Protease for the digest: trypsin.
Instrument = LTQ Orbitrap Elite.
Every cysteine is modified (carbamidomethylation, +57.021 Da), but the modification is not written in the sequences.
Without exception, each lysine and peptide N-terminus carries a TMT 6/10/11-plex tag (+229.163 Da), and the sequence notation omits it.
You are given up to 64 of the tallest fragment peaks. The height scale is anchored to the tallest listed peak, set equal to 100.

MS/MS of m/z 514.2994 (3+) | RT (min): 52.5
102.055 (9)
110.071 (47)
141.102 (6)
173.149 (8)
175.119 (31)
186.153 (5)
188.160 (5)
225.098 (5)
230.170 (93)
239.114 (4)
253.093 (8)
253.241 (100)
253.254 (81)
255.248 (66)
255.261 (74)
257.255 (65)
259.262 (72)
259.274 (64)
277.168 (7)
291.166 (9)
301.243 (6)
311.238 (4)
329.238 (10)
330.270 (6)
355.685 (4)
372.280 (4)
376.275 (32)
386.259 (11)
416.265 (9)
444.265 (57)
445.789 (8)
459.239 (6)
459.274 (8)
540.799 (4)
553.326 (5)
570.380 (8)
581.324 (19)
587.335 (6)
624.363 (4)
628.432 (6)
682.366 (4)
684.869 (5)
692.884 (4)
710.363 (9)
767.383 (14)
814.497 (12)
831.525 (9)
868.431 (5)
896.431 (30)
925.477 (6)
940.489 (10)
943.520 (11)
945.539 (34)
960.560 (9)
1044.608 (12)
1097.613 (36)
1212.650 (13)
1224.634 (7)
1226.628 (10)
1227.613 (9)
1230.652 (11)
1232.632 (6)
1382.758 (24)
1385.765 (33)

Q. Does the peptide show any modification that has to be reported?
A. Yes: deamidation on N2.

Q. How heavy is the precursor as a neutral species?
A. Neutral mass = 3 × (m/z − 1.00728) = 1539.876 Da.

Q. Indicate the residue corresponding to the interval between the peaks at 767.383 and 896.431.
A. Between the peaks lies a gap of 129.048, matching glutamate (E), for which the residue mass is 129.043.

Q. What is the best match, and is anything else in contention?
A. VN(+0.98)HEGEIKR
Match probability: 99%

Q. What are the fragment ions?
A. y(1) = 175.119, y(5) = 831.525, y(5)++ = 416.265, y(6) = 960.560, y(7) = 1097.613, y(8) = 1212.650, b(1) = 329.238, b(2) = 444.265, b(3) = 581.324, b(3)++ = 291.166, b(4) = 710.363, b(4)++ = 355.685, b(5) = 767.383, b(6) = 896.431, y(3)-NH3 = 628.432, y(5)-NH3 = 814.497, y(7)-NH3++ = 540.799, a(1) = 301.243, a(3) = 553.326, a(4) = 682.366, a(6) = 868.431, imm(E) = 102.055, imm(H) = 110.071, tag ion = 230.170

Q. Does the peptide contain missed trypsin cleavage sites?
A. Missed sites: 1, after K8.

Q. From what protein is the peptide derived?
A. Vitellinogen open beta-sheet domain-containing protein (MGAL_10B011716, A0A8B6HL13), residues 1981 to 1989.

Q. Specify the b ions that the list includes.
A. b1, b2, b3, b4, b5 and b6.

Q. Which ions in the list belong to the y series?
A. y1, y5, y6, y7 and y8.